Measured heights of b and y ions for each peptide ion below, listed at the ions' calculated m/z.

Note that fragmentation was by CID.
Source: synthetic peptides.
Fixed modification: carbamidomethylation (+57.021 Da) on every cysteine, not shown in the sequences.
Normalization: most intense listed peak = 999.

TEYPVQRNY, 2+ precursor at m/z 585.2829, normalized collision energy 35
182.081, 5 [y1]
231.098, 326 [b2]
290.646, 1 [y4++]
296.124, 17 [y2]
340.180, 6 [y5++]
388.706, 77 [y6++]
394.161, 257 [b3]
452.225, 119 [y3]
470.238, 999 [y7++]
491.214, 16 [b4]
494.746, 94 [b8++]
534.759, 8 [y8++]
580.284, 18 [y4]
590.282, 5 [b5]
679.352, 38 [y5]
718.341, 58 [b6]
776.405, 889 [y6]
874.442, 40 [b7]
939.468, 357 [y7]
988.485, 9 [b8]
1068.511, 1 [y8]

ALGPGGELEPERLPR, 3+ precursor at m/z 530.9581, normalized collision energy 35
175.119, 1 [y1]
185.128, 42 [b2]
242.150, 19 [b3]
271.182, 4 [y4++]
272.172, 1 [y2]
335.703, 1 [y5++]
339.203, 1 [b4]
384.230, 23 [y6++]
385.256, 1 [y3]
396.224, 7 [b5]
448.751, 9 [y7++]
453.246, 3 [b6]
505.293, 34 [y8++]
541.357, 2 [y4]
569.814, 11 [y9++]
582.288, 4 [b7]
598.325, 36 [y10++]
603.809, 1 [b12++]
626.836, 56 [y11++]
660.351, 1 [b13++]
670.399, 1 [y5]
675.362, 113 [y12++]
695.372, 7 [b8]
703.873, 999 [y13++]
708.878, 1 [b14++]
760.415, 7 [y14++]
824.415, 5 [b9]
1009.579, 1 [y8]
1050.510, 1 [b11]

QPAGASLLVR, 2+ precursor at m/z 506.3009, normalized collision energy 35
175.119, 210 [y1]
226.119, 6 [b2]
274.187, 305 [y2]
294.197, 3 [y5++]
297.156, 7 [b3]
329.716, 11 [y6++]
354.177, 2 [b4]
358.227, 3 [y7++]
387.271, 331 [y3]
393.745, 356 [y8++]
425.214, 5 [b5]
442.272, 17 [y9++]
500.355, 242 [y4]
512.246, 1 [b6]
587.388, 999 [y5]
625.330, 4 [b7]
658.425, 88 [y6]
715.446, 88 [y7]
738.414, 4 [b8]
786.483, 61 [y8]
837.483, 8 [b9]
883.536, 2 [y9]

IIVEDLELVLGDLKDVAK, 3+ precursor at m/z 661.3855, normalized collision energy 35
218.150, 1 [y2]
227.175, 77 [b2]
317.218, 5 [y3]
326.244, 12 [b3]
337.216, 1 [y6++]
394.729, 1 [y7++]
423.240, 3 [y8++]
432.245, 5 [y4]
455.286, 6 [b4]
529.316, 6 [y10++]
560.340, 3 [y5]
570.313, 9 [b5]
650.380, 17 [y12++]
673.424, 5 [y6]
683.397, 3 [b6]
706.922, 12 [y13++]
764.435, 67 [y14++]
812.440, 3 [b7]
828.956, 244 [y15++]
833.469, 7 [b15++]
845.473, 10 [y8]
878.491, 999 [y16++]
918.522, 3 [b17++]
925.524, 5 [b8]
935.033, 109 [y17++]
958.557, 6 [y9]
1024.593, 3 [b9]
1057.625, 2 [y10]
1137.677, 1 [b10]
1170.709, 1 [y11]
1194.698, 1 [b11]
1309.725, 1 [b12]
1422.809, 1 [b13]

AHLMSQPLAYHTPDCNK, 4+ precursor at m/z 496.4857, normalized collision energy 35
147.113, 2 [y1]
209.103, 9 [b2]
211.097, 5 [y3++]
227.118, 8 [b4++]
261.156, 7 [y2]
270.634, 13 [b5++]
291.129, 1 [y7+++]
317.137, 24 [y5++]
322.187, 24 [b3]
334.663, 106 [b6++]
345.484, 4 [y8+++]
367.661, 11 [y6++]
369.163, 11 [y9+++]
383.189, 104 [b7++]
406.857, 6 [y10+++]
417.210, 19 [b11+++]
421.186, 8 [y3]
436.190, 10 [y7++]
439.208, 842 [y11+++]
439.731, 842 [b8++]
450.892, 4 [b12+++]
453.228, 71 [b4]
475.250, 55 [b9++]
483.243, 37 [b13+++]
510.905, 3 [y13+++]
517.722, 70 [y8++]
521.586, 5 [b14+++]
536.213, 5 [y4]
540.260, 30 [b5]
553.240, 323 [y9++]
554.585, 47 [y14+++]
556.781, 4 [b10++]
592.280, 14 [y15+++]
609.782, 98 [y10++]
625.311, 5 [b11++]
633.266, 16 [y5]
658.309, 999 [y11++]
668.318, 215 [b6]
722.338, 2 [y12++]
724.361, 7 [b13++]
734.314, 6 [y6]
765.371, 6 [b7]
831.374, 1 [y14++]
871.373, 1 [y7]
878.455, 4 [b8]
956.446, 1 [y16++]
1105.473, 1 [y9]
1249.615, 1 [b11]

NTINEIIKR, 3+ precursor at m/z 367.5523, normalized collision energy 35
152.111, 1 [y2++]
175.119, 7 [y1]
208.653, 3 [y3++]
216.098, 142 [b2]
265.195, 16 [y4++]
303.214, 2 [y2]
329.182, 10 [b3]
329.716, 39 [y5++]
386.737, 141 [y6++]
416.298, 6 [y3]
443.225, 999 [b4]
443.279, 999 [y7++]
493.803, 128 [y8++]
529.382, 1 [y4]
572.267, 4 [b5]
658.425, 1 [y5]

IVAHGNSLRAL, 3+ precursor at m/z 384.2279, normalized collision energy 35
132.102, 3 [y1]
203.139, 3 [y2]
211.132, 5 [b4++]
213.160, 121 [b2]
239.642, 1 [b5++]
280.182, 14 [y5++]
284.197, 2 [b3]
296.664, 12 [b6++]
337.203, 3 [y6++]
340.180, 16 [b7++]
359.240, 34 [y3]
365.714, 22 [y7++]
396.722, 1 [b8++]
421.256, 9 [b4]
434.243, 31 [y8++]
469.762, 999 [y9++]
472.324, 20 [y4]
474.772, 7 [b9++]
478.277, 6 [b5]
510.291, 70 [b10++]
519.296, 383 [y10++]
559.356, 12 [y5]
592.320, 6 [b6]
673.399, 4 [y6]
679.352, 5 [b7]
730.421, 29 [y7]
867.480, 1 [y8]

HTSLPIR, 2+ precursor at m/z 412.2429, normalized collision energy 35
175.119, 106 [y1]
220.119, 1 [b4++]
239.114, 551 [b2]
288.203, 3 [y2]
293.190, 1 [y5++]
325.187, 1 [b6++]
326.146, 28 [b3]
385.256, 96 [y3]
439.230, 37 [b4]
498.340, 76 [y4]
536.283, 19 [b5]
585.372, 999 [y5]
649.367, 67 [b6]
686.420, 580 [y6]

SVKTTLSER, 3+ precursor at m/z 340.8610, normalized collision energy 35
152.584, 1 [y2++]
158.105, 1 [b3++]
175.119, 22 [y1]
187.108, 130 [b2]
196.100, 149 [y3++]
252.642, 86 [y4++]
259.153, 25 [b5++]
303.166, 22 [y5++]
304.162, 70 [y2]
315.695, 283 [b6++]
359.211, 43 [b7++]
391.194, 999 [y3]
416.250, 24 [b4]
417.738, 554 [y7++]
423.732, 5 [b8++]
467.272, 22 [y8++]
504.278, 42 [y4]
517.298, 223 [b5]
605.325, 2 [y5]
630.382, 66 [b6]
706.373, 3 [y6]
717.414, 1 [b7]

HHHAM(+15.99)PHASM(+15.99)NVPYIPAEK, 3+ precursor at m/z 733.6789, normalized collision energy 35
242.114, 5 [b4++]
275.125, 313 [b2]
276.155, 54 [y2]
279.168, 4 [y5++]
347.193, 21 [y3]
364.158, 11 [b6++]
409.226, 27 [y7++]
412.184, 27 [b3]
432.688, 65 [b7++]
444.245, 519 [y4]
468.206, 86 [b8++]
483.221, 33 [b4]
557.329, 76 [y5]
585.240, 43 [b10++]
589.300, 17 [y10++]
630.257, 120 [b5]
642.261, 186 [b11++]
668.334, 99 [y12++]
691.796, 980 [b12++]
720.393, 40 [y6]
727.309, 12 [b6]
785.390, 196 [y14++]
817.445, 999 [y7]
821.854, 196 [b14++]
858.908, 81 [y15++]
864.368, 178 [b7]
878.396, 680 [b15++]
916.514, 72 [y8]
926.922, 15 [b16++]
935.405, 48 [b8]
962.441, 41 [b17++]
1030.557, 62 [y9]
1177.592, 22 [y10]
1264.624, 69 [y11]
1283.516, 5 [b11]
1335.661, 44 [y12]
1382.584, 28 [b12]
1479.637, 2 [b13]
1569.773, 26 [y14]
1716.808, 1 [y15]

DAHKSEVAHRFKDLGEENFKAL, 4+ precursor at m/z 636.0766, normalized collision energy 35
180.424, 1 [b5+++]
187.071, 4 [b2]
203.139, 48 [y2]
223.438, 1 [b6+++]
270.132, 4 [b5++]
280.140, 4 [b8+++]
324.130, 70 [b3]
331.234, 26 [y3]
334.654, 3 [b6++]
361.198, 10 [y6++]
384.188, 16 [b7++]
419.706, 15 [b8++]
452.225, 57 [b4]
454.230, 8 [y8++]
469.581, 31 [b12+++]
478.302, 33 [y4]
488.236, 27 [b9++]
507.923, 48 [b13+++]
510.772, 24 [y9++]
522.947, 15 [y13+++]
545.618, 213 [b14+++]
566.286, 55 [b10++]
568.285, 53 [y10++]
568.634, 53 [y14+++]
592.313, 259 [y15+++]
592.345, 259 [y5]
607.639, 999 [b16+++]
625.336, 133 [y16+++]
632.333, 1 [y11++]
639.821, 17 [b11++]
650.654, 126 [b17+++]
668.300, 108 [b6]
668.350, 108 [y17+++]
688.668, 166 [b18+++]
697.360, 137 [y18+++]
703.868, 86 [b12++]
721.388, 90 [y6]
737.691, 260 [b19+++]
740.059, 262 [y19+++]
761.381, 125 [b13++]
767.368, 44 [b7]
780.389, 590 [b20+++]
783.917, 40 [y13++]
785.745, 72 [y20+++]
804.068, 130 [b21+++]
809.424, 35 [y21+++]
817.924, 64 [b14++]
838.405, 58 [b8]
846.434, 35 [b15++]
850.430, 34 [y7]
852.447, 34 [y14++]
887.965, 113 [y15++]
907.452, 70 [y8]
910.956, 60 [b16++]
937.500, 12 [y16++]
975.464, 60 [b9]
975.477, 60 [b17++]
1002.021, 9 [y17++]
1020.536, 24 [y9]
1032.498, 85 [b18++]
1045.537, 20 [y18++]
1106.032, 120 [b19++]
1109.584, 2 [y19++]
1131.565, 3 [b10]
1135.563, 4 [y10]
1263.658, 1 [y11]
1410.726, 1 [y12]
1521.756, 1 [b13]

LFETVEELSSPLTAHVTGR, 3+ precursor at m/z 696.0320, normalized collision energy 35
232.140, 3 [y2]
261.160, 81 [b2]
285.161, 5 [y5++]
320.680, 3 [y6++]
333.188, 13 [y3]
371.204, 16 [y7++]
390.202, 45 [b3]
427.746, 9 [y8++]
432.257, 18 [y4]
476.272, 147 [y9++]
491.250, 42 [b4]
519.788, 308 [y10++]
563.304, 468 [y11++]
569.315, 25 [y5]
590.318, 123 [b5]
619.846, 128 [y12++]
640.353, 40 [y6]
684.367, 271 [y13++]
719.361, 49 [b6]
741.400, 33 [y7]
748.889, 999 [y14++]
798.423, 244 [y15++]
848.947, 258 [y16++]
854.484, 8 [y8]
877.454, 1 [b16++]
913.468, 779 [y17++]
951.537, 37 [y9]
956.489, 8 [b18++]
961.488, 78 [b8]
987.002, 37 [y18++]
1038.569, 6 [y10]
1048.520, 75 [b9]
1125.601, 7 [y11]
1135.552, 8 [b10]
1238.685, 2 [y12]
1345.689, 2 [b12]
1367.728, 1 [y13]
1517.773, 1 [b14]